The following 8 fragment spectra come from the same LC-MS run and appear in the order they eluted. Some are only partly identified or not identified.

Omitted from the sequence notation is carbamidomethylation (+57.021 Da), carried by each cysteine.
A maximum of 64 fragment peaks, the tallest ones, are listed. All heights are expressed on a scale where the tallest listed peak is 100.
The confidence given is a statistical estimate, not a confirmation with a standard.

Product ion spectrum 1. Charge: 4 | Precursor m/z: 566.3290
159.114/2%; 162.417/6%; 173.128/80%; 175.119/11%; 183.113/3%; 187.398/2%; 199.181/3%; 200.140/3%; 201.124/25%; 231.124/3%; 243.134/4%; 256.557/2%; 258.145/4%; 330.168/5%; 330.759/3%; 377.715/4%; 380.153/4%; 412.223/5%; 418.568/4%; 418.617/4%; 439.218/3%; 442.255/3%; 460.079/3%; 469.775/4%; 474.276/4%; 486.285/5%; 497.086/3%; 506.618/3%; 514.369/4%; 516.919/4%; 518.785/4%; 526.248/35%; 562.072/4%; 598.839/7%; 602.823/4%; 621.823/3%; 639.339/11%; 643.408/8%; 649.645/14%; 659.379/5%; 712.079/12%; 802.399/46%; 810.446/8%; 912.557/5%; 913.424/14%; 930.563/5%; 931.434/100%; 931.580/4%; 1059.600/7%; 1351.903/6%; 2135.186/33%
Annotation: y_1 at 175.119, y_4 at 514.369, y_5 at 643.408, y_8 at 930.563, y_9 at 1059.600, y_10++ at 598.839, y_11+++ at 442.255, y_17+++ at 659.379, y_19+++ at 712.079, b_9++ at 469.775, b_15++ at 810.446, y_8-H2O at 912.557, p-NH3++++ at 562.072
Match: KSALGRPLDKHESSLEILLR 90%
Error: +0.6 ppm | Intensity explained: 15% | Backbone bonds with an ion: 9 of 19 | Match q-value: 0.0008

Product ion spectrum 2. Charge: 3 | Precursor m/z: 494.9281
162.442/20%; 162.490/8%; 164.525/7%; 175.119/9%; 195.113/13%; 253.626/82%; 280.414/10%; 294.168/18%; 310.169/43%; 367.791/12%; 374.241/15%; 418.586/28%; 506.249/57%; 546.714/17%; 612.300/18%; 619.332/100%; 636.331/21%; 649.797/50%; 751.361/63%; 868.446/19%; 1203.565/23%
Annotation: y_3 at 374.241, y_5 at 636.331, y_6 at 751.361, b_2 at 294.168, b_4 at 506.249, b_4++ at 253.626, b_5 at 619.332, b_5++ at 310.169, b_10++ at 612.300
Match: HRPDLIDFDNLK 99%
Error: -0.1 ppm | Intensity explained: 66% | Backbone bonds with an ion: 7 of 11 | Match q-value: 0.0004

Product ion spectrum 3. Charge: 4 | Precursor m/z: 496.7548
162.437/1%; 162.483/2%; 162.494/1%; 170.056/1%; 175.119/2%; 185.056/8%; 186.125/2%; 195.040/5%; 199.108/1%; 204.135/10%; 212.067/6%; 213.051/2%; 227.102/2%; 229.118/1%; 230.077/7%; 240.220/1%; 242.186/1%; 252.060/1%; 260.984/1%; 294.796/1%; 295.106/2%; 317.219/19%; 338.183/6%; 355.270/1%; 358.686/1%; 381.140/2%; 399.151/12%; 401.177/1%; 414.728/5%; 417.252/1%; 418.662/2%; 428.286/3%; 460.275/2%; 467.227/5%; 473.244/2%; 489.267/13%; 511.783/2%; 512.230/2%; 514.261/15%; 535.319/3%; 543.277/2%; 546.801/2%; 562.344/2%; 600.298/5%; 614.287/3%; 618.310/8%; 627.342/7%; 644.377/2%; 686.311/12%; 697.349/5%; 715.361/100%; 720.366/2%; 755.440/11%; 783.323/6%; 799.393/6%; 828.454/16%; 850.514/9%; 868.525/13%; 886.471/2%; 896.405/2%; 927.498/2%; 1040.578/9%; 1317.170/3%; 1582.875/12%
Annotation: y_2 at 204.135, y_3 at 317.219, y_5 at 489.267, y_6 at 618.310, y_7 at 715.361, y_8 at 828.454, y_8++ at 414.728, y_10++ at 535.319, y_14 at 1582.875, b_2 at 230.077, y_2-H2O at 186.125, y_6-H2O at 600.298, y_7-H2O at 697.349, b_2-H2O at 212.067, b_2-NH3 at 213.051, b_7-NH3 at 783.323, internal-PE-CO at 199.108, internal-PE at 227.102, internal-DL at 229.118, internal-LK at 242.186, internal-LKL at 355.270, internal-PEGD at 399.151, internal-RED at 401.177, internal-DLRE at 514.261
Match: DNGDLREDLKLPEGDLGK 99%
Error: -0.4 ppm | Intensity explained: 64% | Backbone bonds with an ion: 9 of 17 | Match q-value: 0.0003

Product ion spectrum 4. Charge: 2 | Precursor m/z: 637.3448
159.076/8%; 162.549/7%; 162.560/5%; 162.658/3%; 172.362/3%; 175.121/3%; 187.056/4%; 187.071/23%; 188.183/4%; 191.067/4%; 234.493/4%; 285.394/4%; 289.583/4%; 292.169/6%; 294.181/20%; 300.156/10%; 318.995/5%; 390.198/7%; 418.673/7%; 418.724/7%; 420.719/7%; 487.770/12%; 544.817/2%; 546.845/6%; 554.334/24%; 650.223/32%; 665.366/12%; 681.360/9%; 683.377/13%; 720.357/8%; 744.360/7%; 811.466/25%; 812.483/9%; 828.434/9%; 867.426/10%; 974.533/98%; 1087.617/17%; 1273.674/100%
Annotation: y_2 at 294.181, y_4 at 554.334, y_5 at 683.377, y_6 at 811.466, y_7 at 974.533, y_7++ at 487.770, y_8 at 1087.617, b_2 at 187.071, b_3 at 300.156, b_6 at 720.357, b_7 at 867.426, y_5-H2O at 665.366, a_2 at 159.076
Match: DAIYKEFLFK 99%
Error: -0.3 ppm | Intensity explained: 52% | Backbone bonds with an ion: 7 of 9 | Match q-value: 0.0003

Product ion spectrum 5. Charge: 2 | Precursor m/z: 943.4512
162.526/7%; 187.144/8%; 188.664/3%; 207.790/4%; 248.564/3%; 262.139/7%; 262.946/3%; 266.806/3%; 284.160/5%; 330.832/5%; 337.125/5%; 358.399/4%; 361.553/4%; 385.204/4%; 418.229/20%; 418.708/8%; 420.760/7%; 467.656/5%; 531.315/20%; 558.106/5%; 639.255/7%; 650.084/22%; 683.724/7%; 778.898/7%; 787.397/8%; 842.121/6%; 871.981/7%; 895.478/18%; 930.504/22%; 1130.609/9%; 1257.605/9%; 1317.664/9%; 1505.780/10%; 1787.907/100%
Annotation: y_2 at 262.139, y_4 at 418.229, y_5 at 531.315, y_8 at 930.504, y_10 at 1130.609, y_15-H3PO4++ at 787.397, b_3-H3PO4 at 284.160, b_4-H3PO4 at 385.204, b_12-H3PO4 at 1257.605, a_2 at 187.144
Match: TLS(ph)TSGESLYHVLGVDK 55%; else TLST(ph)SGESLYHVLGVDK 20%; else TLSTS(ph)GESLYHVLGVDK 15%

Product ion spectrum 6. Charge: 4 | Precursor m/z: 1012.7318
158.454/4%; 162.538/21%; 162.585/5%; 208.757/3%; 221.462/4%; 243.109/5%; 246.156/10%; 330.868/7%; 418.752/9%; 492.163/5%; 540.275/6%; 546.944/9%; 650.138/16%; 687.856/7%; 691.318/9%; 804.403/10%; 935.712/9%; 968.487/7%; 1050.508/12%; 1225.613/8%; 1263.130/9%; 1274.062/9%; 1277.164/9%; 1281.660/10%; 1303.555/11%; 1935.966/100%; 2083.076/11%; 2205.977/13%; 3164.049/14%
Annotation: y_2 at 246.156, y_6 at 691.318, y_7 at 804.403, y_11 at 1281.660, y_18 at 1935.966, y_18++ at 968.487, y_23++ at 1263.130, internal-NQ at 243.109, internal-PSLNQ at 540.275
Match: EPTGNHTPPQLS(ph)PSLNQAYPNAGSLDVQHLIMQADAR 30%; else EPTGNHT(ph)PPQLSPSLNQAYPNAGSLDVQHLIMQADAR 15%; else EPTGNHTPPQLSPS(ph)LNQAYPNAGSLDVQHLIMQADAR 5%

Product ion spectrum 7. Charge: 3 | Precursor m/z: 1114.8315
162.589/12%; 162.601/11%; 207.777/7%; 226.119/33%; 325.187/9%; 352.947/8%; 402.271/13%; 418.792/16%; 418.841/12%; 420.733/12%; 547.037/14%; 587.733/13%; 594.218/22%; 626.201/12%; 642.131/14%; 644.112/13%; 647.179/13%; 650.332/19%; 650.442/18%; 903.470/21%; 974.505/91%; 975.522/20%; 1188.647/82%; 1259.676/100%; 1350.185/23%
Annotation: -
Match: no confident match

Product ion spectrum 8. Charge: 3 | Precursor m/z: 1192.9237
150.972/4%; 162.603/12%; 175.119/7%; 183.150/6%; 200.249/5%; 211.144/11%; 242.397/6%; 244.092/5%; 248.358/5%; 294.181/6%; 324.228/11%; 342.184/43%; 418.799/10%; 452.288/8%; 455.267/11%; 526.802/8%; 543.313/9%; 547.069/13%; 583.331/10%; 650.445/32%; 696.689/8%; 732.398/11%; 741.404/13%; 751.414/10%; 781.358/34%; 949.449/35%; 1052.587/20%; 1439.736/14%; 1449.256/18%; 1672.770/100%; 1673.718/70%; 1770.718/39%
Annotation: y_1 at 175.119, y_6 at 781.358, y_14 at 1770.718, b_3 at 342.184, b_4 at 455.267, b_5 at 583.331, b_10 at 1052.587, y_8-H3PO4 at 949.449, y_14-H3PO4 at 1672.770, internal-PI-CO at 183.150, internal-PI at 211.144, internal-QD at 244.092, internal-PII at 324.228, internal-PIIQ at 452.288
Match: MPIIQDALAVLTNTVIIPHSTWDVS(ph)PHQEDR 90%
Error: +0.3 ppm | Intensity explained: 57% | Backbone bonds with an ion: 7 of 30

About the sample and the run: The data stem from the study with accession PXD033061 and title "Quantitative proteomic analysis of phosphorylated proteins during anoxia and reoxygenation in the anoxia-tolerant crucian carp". Source organism: Carassius carassius. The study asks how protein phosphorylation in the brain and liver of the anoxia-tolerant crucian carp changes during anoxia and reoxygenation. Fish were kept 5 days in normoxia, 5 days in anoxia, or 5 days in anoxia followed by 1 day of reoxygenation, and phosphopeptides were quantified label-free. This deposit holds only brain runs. Recorded for this sample: material: brain; extract: phosphopeptides (TiO2 enrichment). Proteins were digested with trypsin. Run on Q Exactive.